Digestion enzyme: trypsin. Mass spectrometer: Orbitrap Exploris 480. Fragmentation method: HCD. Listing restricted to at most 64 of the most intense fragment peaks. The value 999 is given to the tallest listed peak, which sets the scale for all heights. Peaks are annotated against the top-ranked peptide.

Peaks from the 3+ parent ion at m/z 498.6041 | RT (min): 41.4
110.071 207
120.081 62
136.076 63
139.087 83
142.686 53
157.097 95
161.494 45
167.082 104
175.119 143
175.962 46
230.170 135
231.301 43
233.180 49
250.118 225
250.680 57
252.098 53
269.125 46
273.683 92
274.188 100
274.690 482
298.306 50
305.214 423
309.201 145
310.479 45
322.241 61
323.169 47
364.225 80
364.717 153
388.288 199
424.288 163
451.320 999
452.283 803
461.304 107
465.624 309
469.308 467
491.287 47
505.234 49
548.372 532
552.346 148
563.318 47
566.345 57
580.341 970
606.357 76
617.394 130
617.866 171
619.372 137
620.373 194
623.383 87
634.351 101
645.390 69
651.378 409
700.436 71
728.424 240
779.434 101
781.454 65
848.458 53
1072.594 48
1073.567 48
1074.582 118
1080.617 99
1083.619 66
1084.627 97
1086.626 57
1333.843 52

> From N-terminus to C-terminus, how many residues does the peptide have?
7 residues long.

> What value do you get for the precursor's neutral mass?
It comes to 1492.790 Da, via (m/z − 1.00728) × 3.

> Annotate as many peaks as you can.
ion	m/z
immonium F	120.081
y2^2	274.690
cleaved tag	305.214
y3-H3PO4^2	309.201
a1	424.288
y1	451.320
b1	452.283
y2	548.372
a2	552.346
b2-NH3	563.318
b2	580.341
y3-H3PO4	617.394
a3	623.383
b3-NH3	634.351
b3	651.378
b4	779.434
b5-H3PO4	848.458

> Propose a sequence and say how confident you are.
[TMTpro]-FQAQS[Phospho]PK[TMTpro]
Conf.: 99%

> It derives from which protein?
Vinexin (SORBS3, O60504), residues 391 to 397.

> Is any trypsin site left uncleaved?
None present.

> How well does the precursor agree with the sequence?
The theoretical m/z is 498.6052, which gives an error of -2.1 ppm.

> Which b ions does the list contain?
b1, b2, b3 and b4.